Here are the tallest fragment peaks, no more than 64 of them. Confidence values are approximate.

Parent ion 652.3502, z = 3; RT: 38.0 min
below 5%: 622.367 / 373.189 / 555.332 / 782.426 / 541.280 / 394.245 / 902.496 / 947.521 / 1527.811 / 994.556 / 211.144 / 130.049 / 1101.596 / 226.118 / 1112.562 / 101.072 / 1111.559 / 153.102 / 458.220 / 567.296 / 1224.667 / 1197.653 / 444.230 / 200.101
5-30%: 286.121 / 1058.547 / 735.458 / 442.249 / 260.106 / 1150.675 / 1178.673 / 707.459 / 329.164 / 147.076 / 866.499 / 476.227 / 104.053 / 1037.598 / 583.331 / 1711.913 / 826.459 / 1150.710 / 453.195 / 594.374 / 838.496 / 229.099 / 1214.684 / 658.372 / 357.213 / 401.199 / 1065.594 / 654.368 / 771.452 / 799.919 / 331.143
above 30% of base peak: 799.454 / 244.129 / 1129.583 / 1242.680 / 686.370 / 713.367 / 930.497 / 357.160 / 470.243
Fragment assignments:
147.076  y1
244.129  y2
357.213  y3
713.367  y7
826.459  y8
476.227  b4
686.370  b6
799.454  b7
930.497  b8
1058.547  b9
1129.583  b10
1242.680  b11
1527.811  b14
799.919  b15++
1711.913  b16
130.049  y1-NH3
226.118  y2-H2O
357.160  b3-H2O
458.220  b4-H2O
622.367  b6-CH4SO
735.458  b7-CH4SO
782.426  b7-NH3
866.499  b8-CH4SO
994.556  b9-CH4SO
1065.594  b10-CH4SO
1111.559  b10-H2O
1112.562  b10-NH3
1178.673  b11-CH4SO
1224.667  b11-H2O
658.372  a6
771.452  a7
902.496  a8
1101.596  a10
1214.684  a11
200.101  int. QA
211.144  int. PL
229.099  int. PM
260.106  int. MQ
286.121  int. PMG
331.143  int. MQA
373.189  int. LMQ
444.230  int. LMQA
470.243  int. PMGAL
567.296  int. PMGALP
583.331  int. PLLMQ
654.368  int. PLLMQA
101.072  Q immonium
104.053  M immonium
Interpretation: RM[Oxidation]ATPLLMQALPMGALPQ
Confidence: 99%
Error: +4.4 ppm
Explained intensity: 87%
Species: Homo sapiens
Precursor neutral mass: 1954.029 Da
Residues whose order the peaks leave open: R1-T4, P5-L6, P12-G14

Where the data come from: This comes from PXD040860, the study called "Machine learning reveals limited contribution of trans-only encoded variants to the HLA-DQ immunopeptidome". The specimen is from Homo sapiens. Sample conditions: run type: fraction series; strain: IHW09023; material: HLA-homozygous B lymphoblastoid cells; medium: RPMI with 15% fetal bovine serum and sodium pyruvate; extract: HLA-DQ-bound peptides (SPVL3 antibody affinity eluate); fraction: RP-HPLC fraction 26. Enzyme field: none; sample not digested. Tandem mass spectra were obtained on TripleTOF 5600.